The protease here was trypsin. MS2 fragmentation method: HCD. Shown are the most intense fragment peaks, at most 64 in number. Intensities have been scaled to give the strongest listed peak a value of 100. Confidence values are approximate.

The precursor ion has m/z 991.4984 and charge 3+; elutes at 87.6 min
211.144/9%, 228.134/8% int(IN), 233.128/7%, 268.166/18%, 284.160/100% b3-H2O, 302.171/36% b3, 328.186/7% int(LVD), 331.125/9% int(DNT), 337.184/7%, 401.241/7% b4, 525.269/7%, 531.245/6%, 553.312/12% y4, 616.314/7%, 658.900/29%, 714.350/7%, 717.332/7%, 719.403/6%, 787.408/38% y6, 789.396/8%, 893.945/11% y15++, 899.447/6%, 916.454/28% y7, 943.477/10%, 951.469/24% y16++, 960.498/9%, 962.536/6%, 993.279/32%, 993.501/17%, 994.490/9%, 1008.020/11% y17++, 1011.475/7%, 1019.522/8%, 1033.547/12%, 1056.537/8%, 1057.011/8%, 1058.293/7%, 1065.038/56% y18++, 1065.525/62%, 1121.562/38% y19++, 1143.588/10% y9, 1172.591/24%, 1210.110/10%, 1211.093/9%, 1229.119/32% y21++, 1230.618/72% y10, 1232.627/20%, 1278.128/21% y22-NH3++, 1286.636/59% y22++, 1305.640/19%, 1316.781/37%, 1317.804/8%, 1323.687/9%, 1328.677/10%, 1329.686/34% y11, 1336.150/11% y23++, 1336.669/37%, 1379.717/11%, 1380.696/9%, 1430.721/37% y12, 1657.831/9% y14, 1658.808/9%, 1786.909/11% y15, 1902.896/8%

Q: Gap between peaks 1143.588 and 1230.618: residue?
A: Between the peaks lies a gap of 87.030, matching serine (S), for which the residue mass is 87.032.

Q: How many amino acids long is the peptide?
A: 26 residues.

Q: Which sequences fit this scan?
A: STLVDNTINLDENLTVSNIESFYSRK, very high

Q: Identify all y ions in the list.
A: y4, y6, y7, y9, y10, y11, y12, y14, y15, y16, y17, y18, y19, y21, y22 and y23.

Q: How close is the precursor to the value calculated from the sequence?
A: theoretical_mz=991.4998; error=-1.4 ppm.

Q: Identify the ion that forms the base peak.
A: m/z 284.160 is identified as b3-H2O, representing the first 3 residues (STL), charge 1+ after loss of water.

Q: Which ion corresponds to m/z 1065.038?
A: At m/z 1065.038 the ion is y18++, which denotes the last 18 residues (NLDENLTVSNIESFYSRK), charge 2+.